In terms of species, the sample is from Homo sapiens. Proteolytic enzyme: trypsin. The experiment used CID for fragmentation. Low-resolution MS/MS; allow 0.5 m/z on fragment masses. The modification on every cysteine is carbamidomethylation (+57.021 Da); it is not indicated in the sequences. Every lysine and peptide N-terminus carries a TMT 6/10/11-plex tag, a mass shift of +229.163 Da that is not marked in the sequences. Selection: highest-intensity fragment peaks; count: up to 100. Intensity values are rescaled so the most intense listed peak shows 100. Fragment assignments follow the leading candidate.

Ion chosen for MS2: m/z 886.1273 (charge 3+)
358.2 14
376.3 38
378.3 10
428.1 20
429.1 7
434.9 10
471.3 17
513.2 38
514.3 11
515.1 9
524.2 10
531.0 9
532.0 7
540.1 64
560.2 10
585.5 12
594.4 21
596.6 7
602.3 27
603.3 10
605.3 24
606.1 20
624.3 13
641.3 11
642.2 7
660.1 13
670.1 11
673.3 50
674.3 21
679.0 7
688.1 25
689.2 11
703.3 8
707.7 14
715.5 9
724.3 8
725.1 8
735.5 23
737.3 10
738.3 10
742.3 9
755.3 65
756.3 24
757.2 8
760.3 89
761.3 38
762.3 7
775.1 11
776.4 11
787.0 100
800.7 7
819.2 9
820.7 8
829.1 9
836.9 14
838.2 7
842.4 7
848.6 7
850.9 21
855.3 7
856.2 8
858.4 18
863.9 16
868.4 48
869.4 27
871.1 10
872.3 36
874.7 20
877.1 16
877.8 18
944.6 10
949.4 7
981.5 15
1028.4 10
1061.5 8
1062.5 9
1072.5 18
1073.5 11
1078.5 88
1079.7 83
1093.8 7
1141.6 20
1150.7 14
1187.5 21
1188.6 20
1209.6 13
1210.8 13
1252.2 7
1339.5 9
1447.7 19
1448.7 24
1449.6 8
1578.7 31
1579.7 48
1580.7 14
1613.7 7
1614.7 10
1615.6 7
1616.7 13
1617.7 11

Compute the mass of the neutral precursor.
2655.360 Da, where the mass equals 3 times (m/z − 1.00728).

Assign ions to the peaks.
358.2,b1 or y1-H2O
376.3,y1
378.3,y4(2+)
471.3,b2
513.2,y2
514.3,y2 iso1
540.1,y7(2+)
594.4,b9(2+)
602.3,b3
603.3,b3 iso1
605.3,y8(2+)
624.3,y3-NH3
641.3,y3
670.1,y9(2+)
673.3,b4
674.3,b4 iso1
724.3,b11(2+)
735.5,y10(2+)
737.3,y4-H2O
742.3,b5-H2O
755.3,y4
756.3,y4 iso1
760.3,b5
761.3,b5 iso1
838.2,b13(2+)
868.4,y5
869.4,y5 iso1
949.4,y14(2+)
981.5,y6
1028.4,y16(2+)
1061.5,y7-NH3
1072.5,b8 or b17(2+)
1078.5,y7
1187.5,b9
1209.6,y8
1578.7,b12

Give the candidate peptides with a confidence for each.
  QLMASPSQDMEMPLINQHK [0.99]

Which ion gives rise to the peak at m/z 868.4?
The peak at m/z 868.4 is assigned to y5, which represents the last 5 residues (INQHK), charge 1+.